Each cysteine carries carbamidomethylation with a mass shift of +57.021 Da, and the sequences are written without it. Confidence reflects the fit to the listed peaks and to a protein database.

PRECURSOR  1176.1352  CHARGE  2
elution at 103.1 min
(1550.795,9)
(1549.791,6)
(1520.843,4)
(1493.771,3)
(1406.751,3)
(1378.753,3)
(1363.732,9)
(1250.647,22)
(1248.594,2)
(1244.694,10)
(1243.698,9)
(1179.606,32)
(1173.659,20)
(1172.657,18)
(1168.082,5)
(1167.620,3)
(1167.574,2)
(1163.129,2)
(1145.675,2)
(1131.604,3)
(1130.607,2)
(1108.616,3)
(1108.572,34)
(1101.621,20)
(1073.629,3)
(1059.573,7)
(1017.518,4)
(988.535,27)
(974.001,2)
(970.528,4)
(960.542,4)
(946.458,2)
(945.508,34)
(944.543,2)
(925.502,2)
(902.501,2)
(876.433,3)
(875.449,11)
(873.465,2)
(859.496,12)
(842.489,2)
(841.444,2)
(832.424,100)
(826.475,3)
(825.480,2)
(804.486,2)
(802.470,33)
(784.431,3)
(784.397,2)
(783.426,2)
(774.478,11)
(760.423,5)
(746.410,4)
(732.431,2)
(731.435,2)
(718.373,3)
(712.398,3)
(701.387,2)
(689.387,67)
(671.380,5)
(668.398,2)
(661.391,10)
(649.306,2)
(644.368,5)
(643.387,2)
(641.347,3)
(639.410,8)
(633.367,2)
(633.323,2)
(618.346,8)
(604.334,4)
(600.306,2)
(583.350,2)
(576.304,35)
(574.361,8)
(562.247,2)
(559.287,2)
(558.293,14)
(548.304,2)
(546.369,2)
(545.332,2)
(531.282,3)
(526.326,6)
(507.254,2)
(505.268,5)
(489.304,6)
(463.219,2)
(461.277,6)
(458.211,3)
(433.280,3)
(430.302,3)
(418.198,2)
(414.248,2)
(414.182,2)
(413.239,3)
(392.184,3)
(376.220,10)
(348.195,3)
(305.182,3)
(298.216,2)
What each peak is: 305.182 y3+; 348.195 b3+; 376.220 y4+; 392.184 internal-YLD; 413.239 internal-LIGE; 433.280 a4+; 461.277 b4+; 489.304 y5+; 505.268 internal-LYLD; 558.293 b5-H2O+; 576.304 b5+; 604.334 y6+; 661.391 a6+; 671.380 b6-H2O+; 689.387 b6+; 774.478 a7+; 802.470 b7+; 832.424 y8+; 859.496 b8+; 945.508 y9+; 960.542 a9+; 970.528 b9-H2O+; 988.535 b9+; 1073.629 a10+; 1101.621 b10+; 1108.572 y10+; 1131.604 y21-H2O++; 1167.620 p-NH3++; 1172.657 b11+; 1173.659 b11+ iso1; 1179.606 y11+; 1243.698 b12+; 1244.694 b12+ iso1; 1250.647 y12+; 1363.732 y13+; 1406.751 b13+; 1549.791 y15+; 1550.795 y15+ iso1
Assignment: ALYLDLIGELAAYLPMN[+0.9840]IAASK - firm, 98%
Modified residues: deamidation on N17; Elemental formula: C109H175N23O32S; Theoretical neutral mass: 2350.2494 Da; Precursor error: +2.7 ppm; Matched intensity: 76%; Bonds covered: 16 of 21; Precursor neutral mass: 2350.256 Da; Residues the ladder does not order: A1-Y3, P15-M16, A20-K22

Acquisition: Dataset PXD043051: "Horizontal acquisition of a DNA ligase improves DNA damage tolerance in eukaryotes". Sample organism: Adineta vaga. Experimental condition: material: whole animal soluble protein extract. Proteolysis: trypsin. Tandem mass spectra were obtained on timsTOF Pro.